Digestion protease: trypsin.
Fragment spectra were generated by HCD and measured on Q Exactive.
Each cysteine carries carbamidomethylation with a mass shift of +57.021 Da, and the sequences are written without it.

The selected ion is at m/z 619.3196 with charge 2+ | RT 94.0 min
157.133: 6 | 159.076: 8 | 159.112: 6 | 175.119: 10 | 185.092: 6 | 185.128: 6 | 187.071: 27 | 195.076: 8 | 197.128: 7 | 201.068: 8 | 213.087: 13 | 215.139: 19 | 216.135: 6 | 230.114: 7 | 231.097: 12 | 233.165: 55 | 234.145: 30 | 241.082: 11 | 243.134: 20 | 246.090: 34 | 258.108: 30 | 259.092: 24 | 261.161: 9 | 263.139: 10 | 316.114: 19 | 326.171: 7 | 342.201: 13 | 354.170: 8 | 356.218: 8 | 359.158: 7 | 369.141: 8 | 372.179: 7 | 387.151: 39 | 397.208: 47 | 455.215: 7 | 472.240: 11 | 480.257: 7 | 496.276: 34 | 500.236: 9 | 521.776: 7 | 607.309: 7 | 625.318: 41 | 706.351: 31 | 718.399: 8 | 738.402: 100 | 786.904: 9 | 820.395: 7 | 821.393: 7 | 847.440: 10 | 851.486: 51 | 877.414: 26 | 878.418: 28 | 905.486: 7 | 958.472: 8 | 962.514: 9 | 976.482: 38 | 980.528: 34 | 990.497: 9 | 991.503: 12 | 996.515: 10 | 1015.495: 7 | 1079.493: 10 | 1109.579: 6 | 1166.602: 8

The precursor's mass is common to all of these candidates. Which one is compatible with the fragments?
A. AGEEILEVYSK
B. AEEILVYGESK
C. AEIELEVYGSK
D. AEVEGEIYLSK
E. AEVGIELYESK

(A)
Matched b and y ions by option: 12 for A, 2 for B, 2 for C, 2 for D and 2 for E.

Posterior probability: 0.99
Explained peaks: 738.40 is y6 | 851.49 is y7 | 397.21 is y3 | 625.32 is y5 | 387.15 is b4 | 496.28 is y4 | 980.53 is y8 | 234.15 is y2 | 258.11 is b3 | 187.07 is internal GE | 259.09 is internal EE | 243.13 is internal EI | 215.14 is internal EI-28 | 316.11 is internal GEE | 342.20 is internal LEV | 231.10 is internal EE-28 | 241.08 is internal EE-18 | 472.24 is a5 | 263.14 is internal VY | 962.51 is y8-18 | 500.24 is b5 | 1166.60 is y10 | 159.08 is internal GE-28 | 369.14 is b4-18 | 356.22 is internal EIL | 359.16 is a4 | 372.18 is internal EEI | 607.31 is y5-18 | 230.11 is a3 | 216.14 is y2-18 | 1109.58 is y9